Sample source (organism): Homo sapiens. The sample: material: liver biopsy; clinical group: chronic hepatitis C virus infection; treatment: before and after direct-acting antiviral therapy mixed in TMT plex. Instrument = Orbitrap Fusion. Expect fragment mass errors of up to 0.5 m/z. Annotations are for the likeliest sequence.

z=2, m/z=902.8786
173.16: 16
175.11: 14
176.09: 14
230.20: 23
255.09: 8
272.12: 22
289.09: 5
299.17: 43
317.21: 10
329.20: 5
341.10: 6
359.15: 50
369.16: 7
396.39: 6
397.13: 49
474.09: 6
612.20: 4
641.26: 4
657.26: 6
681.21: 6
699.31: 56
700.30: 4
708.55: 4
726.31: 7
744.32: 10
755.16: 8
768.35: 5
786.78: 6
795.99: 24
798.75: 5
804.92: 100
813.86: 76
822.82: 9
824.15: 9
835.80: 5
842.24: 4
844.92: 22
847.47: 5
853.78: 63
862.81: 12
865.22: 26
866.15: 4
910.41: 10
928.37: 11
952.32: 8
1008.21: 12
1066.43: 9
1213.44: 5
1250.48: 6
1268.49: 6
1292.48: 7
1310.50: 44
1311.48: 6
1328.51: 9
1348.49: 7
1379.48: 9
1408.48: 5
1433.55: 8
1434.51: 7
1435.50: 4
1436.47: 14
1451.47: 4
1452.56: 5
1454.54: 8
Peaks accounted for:
y1: 175.11
y2-NH3: 255.09
y2: 272.12
y3: 359.15
a1: 369.16
b2-H3PO4: 396.39
b1: 397.13
y4: 474.09
b3: 641.26
b4-H3PO4: 657.26
y6-H2O: 681.21
y6: 699.31
y6 isotope: 700.30
b5-H3PO4: 744.32
b4: 755.16
y7-H3PO4: 768.35
b5: 842.24
parent-H3PO4^2+: 853.78
y9-H3PO4: 952.32
y10-H3PO4: 1066.43
y11-H3PO4: 1213.44
y12-H3PO4: 1310.50
b10-H3PO4: 1348.49
y12: 1408.48
What it could be:
- (tmt)-S(ph)PFNSPS(ph)PQDSPR (prob. 95%)
Monoisotopic mass: 1803.7433 Da
Explained intensity: 42%
Bond coverage: 9 of 12
From protein: Nuclear factor 1 C-type (NFIC, P08651)
Location: 333-345
Organism: Homo sapiens
Neutral mass: 1803.743 Da
Order taken from the database: P2-F3, P6-S7, P8-Q9